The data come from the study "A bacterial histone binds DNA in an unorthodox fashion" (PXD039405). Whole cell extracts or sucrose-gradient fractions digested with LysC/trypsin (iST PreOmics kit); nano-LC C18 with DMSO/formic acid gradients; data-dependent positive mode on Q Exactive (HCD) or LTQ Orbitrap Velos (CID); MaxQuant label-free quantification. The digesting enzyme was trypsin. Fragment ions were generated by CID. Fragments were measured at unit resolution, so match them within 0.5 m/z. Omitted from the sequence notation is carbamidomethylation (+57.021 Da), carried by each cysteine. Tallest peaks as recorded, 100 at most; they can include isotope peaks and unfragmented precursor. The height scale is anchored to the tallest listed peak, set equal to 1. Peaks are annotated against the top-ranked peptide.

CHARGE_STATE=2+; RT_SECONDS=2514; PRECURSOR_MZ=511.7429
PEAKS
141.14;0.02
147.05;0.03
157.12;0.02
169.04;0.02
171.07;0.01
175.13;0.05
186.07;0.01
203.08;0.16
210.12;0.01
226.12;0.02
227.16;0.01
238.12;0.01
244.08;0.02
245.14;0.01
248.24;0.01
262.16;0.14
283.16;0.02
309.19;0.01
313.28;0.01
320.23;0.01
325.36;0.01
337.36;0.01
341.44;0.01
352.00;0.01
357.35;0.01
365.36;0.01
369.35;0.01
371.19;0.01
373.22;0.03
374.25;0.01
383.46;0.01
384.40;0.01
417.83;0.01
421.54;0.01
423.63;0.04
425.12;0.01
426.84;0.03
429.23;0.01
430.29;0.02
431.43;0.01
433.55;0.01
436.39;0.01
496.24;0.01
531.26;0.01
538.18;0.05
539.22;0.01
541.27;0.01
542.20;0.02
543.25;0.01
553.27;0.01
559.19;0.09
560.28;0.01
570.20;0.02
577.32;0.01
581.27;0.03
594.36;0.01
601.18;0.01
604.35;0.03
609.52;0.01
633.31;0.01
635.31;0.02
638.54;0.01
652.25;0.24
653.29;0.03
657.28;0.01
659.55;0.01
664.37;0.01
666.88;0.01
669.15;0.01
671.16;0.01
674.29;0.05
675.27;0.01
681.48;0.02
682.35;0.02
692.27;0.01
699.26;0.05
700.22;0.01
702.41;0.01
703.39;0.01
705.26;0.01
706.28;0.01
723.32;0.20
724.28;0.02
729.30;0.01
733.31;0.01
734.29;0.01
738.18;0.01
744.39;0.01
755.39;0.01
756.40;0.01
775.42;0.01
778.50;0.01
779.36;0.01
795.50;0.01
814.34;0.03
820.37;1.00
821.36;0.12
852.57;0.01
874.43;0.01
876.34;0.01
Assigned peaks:
ion	m/z
y1	147.05
y2	262.16
y4	538.18
y5	652.25
y6	723.32
y7	820.37
b2	203.08
y3-H2O	373.22
a2	175.13
a6	604.35
y3-H2O M+1	374.25
y4 M+1	539.22
y5 M+1	653.29
y6 M+1	724.28
y7 M+1	821.36
Possible peptides:
1. TTPANFEDK (0.99)
Modifications: none; Theoretical neutral mass: 1021.4716 Da; Protein: Uncharacterized protein (Bd2456, Q6MKE2); Residues: 149-157; Species: Bdellovibrio bacteriovorus; Precursor neutral mass: 1021.471 Da; Order taken from the database: F6-E7